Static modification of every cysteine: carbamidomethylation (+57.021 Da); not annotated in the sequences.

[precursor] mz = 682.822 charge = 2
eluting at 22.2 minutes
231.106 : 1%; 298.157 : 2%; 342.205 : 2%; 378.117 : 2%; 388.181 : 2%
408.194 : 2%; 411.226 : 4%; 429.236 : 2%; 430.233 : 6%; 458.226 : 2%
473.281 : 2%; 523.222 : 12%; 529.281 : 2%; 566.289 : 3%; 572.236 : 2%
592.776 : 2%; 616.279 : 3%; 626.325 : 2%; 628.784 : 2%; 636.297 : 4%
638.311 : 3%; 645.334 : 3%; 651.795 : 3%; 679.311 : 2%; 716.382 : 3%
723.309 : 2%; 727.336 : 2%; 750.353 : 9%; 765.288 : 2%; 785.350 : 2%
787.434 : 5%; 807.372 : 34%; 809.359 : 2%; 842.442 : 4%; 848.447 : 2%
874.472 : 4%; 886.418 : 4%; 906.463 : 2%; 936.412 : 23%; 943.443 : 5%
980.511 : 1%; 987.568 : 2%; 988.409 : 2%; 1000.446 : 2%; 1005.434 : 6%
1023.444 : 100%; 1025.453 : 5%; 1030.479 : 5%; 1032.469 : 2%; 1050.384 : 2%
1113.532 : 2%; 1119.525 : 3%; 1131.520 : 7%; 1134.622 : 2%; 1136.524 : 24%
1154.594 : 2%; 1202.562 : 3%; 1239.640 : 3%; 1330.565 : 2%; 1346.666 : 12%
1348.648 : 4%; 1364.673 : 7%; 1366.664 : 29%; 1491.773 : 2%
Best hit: DLISEGNIDCTK - firm, 99%
PTMs: only the fixed ones
Chemical formula: C55H93N15O23S
Monoisotopic mass: 1363.6289 Da
Bonds covered: 8 of 11
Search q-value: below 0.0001
Measured neutral mass: 1363.629 Da
Interpreted peaks: 408.194 y3 +CTK, 523.222 y4 +D, 636.297 y5 +I, 750.353 y6 +N, 807.372 y7 +G, 936.412 y8 +E, 1023.444 y9 +S, 1136.524 y10 +I, 342.205 b3 +DLI, 429.236 b4 +S, 842.442 b8, 1005.434 y9-H2O, 1119.525 y10-NH3, 411.226 b4-H2O
Likely interfering peptide: YATSGTSCFLMK, 2+, precursor 683.32. Ions: 886.418 y7, 943.443 y8, 1030.479 y9, 1131.520 y10, 1202.562 y11

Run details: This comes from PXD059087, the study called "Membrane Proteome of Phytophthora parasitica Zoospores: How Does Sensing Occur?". The material is from Phytophthora nicotianae. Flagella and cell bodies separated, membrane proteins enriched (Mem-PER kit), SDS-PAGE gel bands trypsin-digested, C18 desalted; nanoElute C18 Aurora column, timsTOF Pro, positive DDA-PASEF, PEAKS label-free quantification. The sample: material: zoospore flagella membrane fraction; time: zoospore stage; medium: V8 liquid medium, then 2% water agar for 7 days, zoospores released in water; extract: membrane-enriched (Mem-PER), SDS-PAGE gel band in-gel tryptic digest. The sample was digested using trypsin. Instrument = timsTOF Pro.